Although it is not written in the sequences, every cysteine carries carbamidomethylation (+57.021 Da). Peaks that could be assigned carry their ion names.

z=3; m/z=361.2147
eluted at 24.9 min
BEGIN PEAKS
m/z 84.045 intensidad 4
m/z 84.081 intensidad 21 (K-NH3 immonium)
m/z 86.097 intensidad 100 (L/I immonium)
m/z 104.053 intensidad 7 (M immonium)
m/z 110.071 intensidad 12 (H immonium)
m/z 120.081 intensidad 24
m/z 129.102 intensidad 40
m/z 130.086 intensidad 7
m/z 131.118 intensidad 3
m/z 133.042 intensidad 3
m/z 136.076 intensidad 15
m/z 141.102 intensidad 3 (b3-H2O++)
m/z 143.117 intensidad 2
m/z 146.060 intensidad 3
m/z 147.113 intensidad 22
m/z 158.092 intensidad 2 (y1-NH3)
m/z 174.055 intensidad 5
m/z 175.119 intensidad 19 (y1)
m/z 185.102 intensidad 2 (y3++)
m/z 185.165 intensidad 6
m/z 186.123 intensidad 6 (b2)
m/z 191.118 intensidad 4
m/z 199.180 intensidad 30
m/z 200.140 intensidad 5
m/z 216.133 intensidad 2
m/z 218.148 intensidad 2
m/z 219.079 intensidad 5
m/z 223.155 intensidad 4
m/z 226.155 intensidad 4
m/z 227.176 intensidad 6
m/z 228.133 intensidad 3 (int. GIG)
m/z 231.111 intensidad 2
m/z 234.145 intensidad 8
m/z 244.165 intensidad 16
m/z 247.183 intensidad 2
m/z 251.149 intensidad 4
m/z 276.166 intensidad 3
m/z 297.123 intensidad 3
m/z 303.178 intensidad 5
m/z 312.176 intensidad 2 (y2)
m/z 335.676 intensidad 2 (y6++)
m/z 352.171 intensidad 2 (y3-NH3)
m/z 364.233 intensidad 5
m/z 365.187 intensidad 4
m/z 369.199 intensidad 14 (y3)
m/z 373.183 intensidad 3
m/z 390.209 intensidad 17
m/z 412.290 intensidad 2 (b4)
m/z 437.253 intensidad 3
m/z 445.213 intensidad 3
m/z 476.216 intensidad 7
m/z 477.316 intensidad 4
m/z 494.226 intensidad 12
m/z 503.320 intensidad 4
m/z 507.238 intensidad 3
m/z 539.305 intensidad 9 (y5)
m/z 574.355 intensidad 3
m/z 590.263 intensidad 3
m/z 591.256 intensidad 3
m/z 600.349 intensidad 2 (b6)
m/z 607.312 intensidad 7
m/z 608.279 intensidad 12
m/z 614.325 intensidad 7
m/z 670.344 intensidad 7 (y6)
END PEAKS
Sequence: GKLIMGIGHR
How sure: 98%
Mods: none | Chemical formula: C47H84N16O11S | Precursor mass error: -0.3 ppm | Matched intensity: 39% | Bond coverage: 7 of 9 | Source protein: ATP-citrate synthase (100119651, A0A7M7H182) | Taxon: Nasonia vitripennis | Precursor neutral mass: 1080.622 Da | Order not fixed by the main ion series: G1-K2

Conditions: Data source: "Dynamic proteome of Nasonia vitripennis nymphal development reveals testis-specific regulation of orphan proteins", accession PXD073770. In terms of species, the sample is from Nasonia vitripennis. Peptides were generated by digestion with trypsin. The measurements were made on Q Exactive HF.